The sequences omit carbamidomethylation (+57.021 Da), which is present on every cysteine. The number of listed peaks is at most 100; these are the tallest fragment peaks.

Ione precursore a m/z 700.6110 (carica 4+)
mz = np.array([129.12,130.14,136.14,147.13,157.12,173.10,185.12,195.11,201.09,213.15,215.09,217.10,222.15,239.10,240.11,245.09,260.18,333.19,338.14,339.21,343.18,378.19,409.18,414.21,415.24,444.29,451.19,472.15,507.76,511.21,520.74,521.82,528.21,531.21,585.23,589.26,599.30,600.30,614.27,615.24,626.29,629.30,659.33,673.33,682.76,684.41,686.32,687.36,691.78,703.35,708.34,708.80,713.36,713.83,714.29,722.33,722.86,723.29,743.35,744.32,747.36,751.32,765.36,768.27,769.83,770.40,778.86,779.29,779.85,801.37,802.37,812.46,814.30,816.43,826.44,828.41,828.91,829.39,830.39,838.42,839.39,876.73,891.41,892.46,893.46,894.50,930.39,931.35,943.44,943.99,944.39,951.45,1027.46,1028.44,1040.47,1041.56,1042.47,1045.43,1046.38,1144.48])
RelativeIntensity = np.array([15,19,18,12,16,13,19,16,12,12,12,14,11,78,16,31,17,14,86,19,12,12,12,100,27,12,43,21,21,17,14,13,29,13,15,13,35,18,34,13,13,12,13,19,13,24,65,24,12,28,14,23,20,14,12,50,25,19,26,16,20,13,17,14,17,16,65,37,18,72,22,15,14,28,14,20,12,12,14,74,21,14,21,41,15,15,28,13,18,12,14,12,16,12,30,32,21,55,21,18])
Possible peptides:
1. THVLYETKPM(ox)AGVLVVDEDSANPGIK | 0.99
Theoretical neutral mass: 2798.4160 Da | Error: -0.4 ppm | Backbone bonds with an ion: 17 of 25 | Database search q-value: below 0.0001 | Source protein: DUF676 domain-containing protein (Tery_4988, Q10V22) | Position in protein: 201-226 | Organism: Trichodesmium erythraeum | Residues whose order the peaks leave open: T1-H2, T7-V13, P23-G24
Annotated peaks:
136.14	Imm-Y
147.13	y1
239.10	b2
260.18	y2
338.14	b3
414.21	y4
415.24	y4 isotope
451.19	b4
511.21	y5-NH3
528.21	y5
599.30	y6
600.30	y6 isotope
614.27	b5
615.24	b5 isotope
686.32	y7
687.36	y7 isotope
722.33	b13++
743.35	b6
778.86	b14++
801.37	y8
802.37	y8 isotope
828.41	b15++ or b23+++
930.39	y9
931.35	y9 isotope
1027.46	y10-H2O
1041.56	a9
1045.43	y10
1046.38	y10 isotope
1144.48	y11

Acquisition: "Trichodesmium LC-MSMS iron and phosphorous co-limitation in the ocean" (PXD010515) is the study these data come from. Sample source (organism): Trichodesmium erythraeum IMS101. The sample: strain: IMS101. Digest: trypsin. The data come from Orbitrap Fusion. Fragment tolerance: 0.5 m/z.